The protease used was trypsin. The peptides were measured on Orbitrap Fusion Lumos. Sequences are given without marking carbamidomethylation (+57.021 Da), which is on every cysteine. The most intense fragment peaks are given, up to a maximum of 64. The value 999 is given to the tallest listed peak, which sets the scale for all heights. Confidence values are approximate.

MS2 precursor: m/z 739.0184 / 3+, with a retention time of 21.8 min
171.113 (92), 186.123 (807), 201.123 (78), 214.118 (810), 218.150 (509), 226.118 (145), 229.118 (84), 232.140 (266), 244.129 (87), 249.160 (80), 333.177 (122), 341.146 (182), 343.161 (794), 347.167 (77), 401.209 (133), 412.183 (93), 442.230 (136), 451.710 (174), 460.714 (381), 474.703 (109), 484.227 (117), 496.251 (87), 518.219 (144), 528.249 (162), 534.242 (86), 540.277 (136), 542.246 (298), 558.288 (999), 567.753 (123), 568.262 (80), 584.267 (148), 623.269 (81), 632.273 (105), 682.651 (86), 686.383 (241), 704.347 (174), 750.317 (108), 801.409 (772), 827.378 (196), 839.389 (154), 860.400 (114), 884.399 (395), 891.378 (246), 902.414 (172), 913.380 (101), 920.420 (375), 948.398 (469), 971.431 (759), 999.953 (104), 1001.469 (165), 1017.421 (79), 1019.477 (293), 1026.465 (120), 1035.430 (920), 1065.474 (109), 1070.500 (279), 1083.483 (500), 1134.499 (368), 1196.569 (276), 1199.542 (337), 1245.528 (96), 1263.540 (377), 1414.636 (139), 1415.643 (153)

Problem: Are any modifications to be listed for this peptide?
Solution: Yes, it carries dioxidation on W12.

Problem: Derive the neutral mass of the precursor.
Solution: A neutral mass of 2214.033 Da follows from (m/z − 1.00728) × 3.

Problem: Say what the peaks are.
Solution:
y2 +AK	218.150
y3 +D	333.177
y5 +PQ	558.288
y6 +K	686.383
y7 +D	801.409
y7^2	401.209
y8 +W[+31.9898]	1019.477
y14^2	860.400
b2 +AV	171.113
b5 +SHT	496.251
b7 +HA	704.347
b9 +SE	920.420
b9^2	460.714
b10 +Y	1083.483
b10^2	542.246
b11 +L	1196.569
b12 +W[+31.9898]	1414.636
y2-17	201.123
y5-18	540.277
y8-18	1001.469
b9-18	902.414
b9-18^2	451.710
b10-18	1065.474
b18-17^2	1026.465
internal PQD	341.146
internal PQDA	412.183
b12 M+1	1415.643

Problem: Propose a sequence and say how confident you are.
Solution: AVSHTHASEYLW[+31.9898]DKPQDAK
Confidence in the match: 90%

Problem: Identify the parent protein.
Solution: Peptidase family M4, thermolysin (Fjoh_0886, A5FLJ5), residues 140 to 158.